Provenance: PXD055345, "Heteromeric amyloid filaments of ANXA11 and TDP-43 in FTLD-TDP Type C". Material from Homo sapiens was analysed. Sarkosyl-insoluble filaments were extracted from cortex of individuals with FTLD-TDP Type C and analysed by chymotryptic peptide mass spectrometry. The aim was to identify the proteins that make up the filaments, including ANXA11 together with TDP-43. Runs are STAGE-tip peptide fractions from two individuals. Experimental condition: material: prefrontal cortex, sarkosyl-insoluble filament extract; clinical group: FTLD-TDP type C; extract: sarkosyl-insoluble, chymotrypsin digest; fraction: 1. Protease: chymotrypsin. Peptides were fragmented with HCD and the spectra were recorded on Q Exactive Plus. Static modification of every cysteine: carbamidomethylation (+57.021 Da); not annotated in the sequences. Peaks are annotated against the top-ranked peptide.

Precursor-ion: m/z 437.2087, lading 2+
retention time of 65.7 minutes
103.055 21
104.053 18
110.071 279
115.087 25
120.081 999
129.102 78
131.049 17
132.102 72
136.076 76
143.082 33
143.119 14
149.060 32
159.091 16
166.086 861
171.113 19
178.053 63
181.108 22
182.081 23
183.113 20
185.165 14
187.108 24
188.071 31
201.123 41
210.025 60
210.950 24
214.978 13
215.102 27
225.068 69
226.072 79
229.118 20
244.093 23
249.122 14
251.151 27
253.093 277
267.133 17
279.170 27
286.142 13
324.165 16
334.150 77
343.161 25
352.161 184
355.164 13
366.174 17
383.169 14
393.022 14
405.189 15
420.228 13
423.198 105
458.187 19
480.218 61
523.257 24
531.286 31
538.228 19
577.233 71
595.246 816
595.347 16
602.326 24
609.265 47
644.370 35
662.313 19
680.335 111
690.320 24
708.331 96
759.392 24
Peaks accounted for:
mz,ion
110.071,imm. H
120.081,imm. F
143.119,internal-VA-CO
166.086,y1
171.113,internal-VA
187.108,internal-DV-CO
201.123,internal-DI-CO
215.102,internal-DV
229.118,internal-DI
244.093,internal-AGD
253.093,b2
279.170,y2
286.142,internal-DVA
324.165,a3
334.150,b3-H2O
343.161,internal-DVAG
352.161,b3
405.189,b4-H2O
423.198,b4
480.218,b5
577.233,b6-H2O
595.246,b6
680.335,a7
690.320,b7-H2O
708.331,b7
Likeliest peptide: HDVAGDIF
Match confidence: very high, 99%
Error: +0.0 ppm
Explained intensity: 78%
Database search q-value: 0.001
Protein match: Glucose-6-phosphate 1-dehydrogenase (G6PD, P11413)
Position in protein: 374-381
Organism: Homo sapiens
Precursor neutral mass: 872.403 Da